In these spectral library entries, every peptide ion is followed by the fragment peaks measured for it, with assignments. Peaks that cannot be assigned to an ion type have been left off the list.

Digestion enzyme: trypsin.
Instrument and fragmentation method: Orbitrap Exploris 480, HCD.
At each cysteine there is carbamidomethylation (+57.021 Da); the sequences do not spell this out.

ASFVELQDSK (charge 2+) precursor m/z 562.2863
101.071 ... 188 = immonium Q
120.081 ... 999 = immonium F
129.102 ... 280 = y1-H2O
130.086 ... 58 = y1-NH3
131.081 ... 138 = a2
147.113 ... 156 = y1
159.076 ... 127 = b2
201.123 ... 55 = internal VE-CO
207.112 ... 121 = internal SF-CO
219.149 ... 268 = internal FV-CO
229.116 ... 64 = internal VE
234.144 ... 143 = y2
235.107 ... 77 = internal SF
247.144 ... 87 = internal FV
288.134 ... 333 = b3-H2O
306.144 ... 94 = b3
349.171 ... 121 = y3
477.229 ... 112 = y4
590.313 ... 256 = y5
701.343 ... 126 = y6-H2O
719.356 ... 731 = y6
818.424 ... 539 = y7
965.493 ... 192 = y8
1052.521 ... 46 = y9
Confidence: 0.99

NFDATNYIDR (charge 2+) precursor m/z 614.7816
120.081 ... 483 = immonium F
136.075 ... 363 = immonium Y
175.119 ... 285 = y1
234.123 ... 829 = a2
245.092 ... 91 = b2-NH3
262.118 ... 254 = b2
290.146 ... 79 = y2
360.118 ... 46 = b3-NH3
377.144 ... 109 = b3
403.227 ... 82 = y3
566.296 ... 101 = y4
680.335 ... 233 = y5
781.382 ... 357 = y6
852.420 ... 481 = y7
949.439 ... 72 = y8-H2O
950.423 ... 56 = y8-NH3
967.447 ... 999 = y8
1114.513 ... 42 = y9
Confidence: 0.99

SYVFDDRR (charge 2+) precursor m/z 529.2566
112.087 ... 142 = immonium R-NH3
136.075 ... 323 = immonium Y
175.119 ... 599 = y1
223.107 ... 999 = a2
251.102 ... 780 = b2
331.220 ... 509 = y2
350.170 ... 226 = b3
354.675 ... 97 = y5 2+
404.208 ... 270 = y6 2+
446.247 ... 124 = y3
485.740 ... 133 = y7 2+
544.247 ... 98 = y4-NH3
690.333 ... 110 = y5-H2O
691.316 ... 382 = y5-NH3
708.338 ... 121 = y5
790.383 ... 347 = y6-NH3
Confidence: 0.99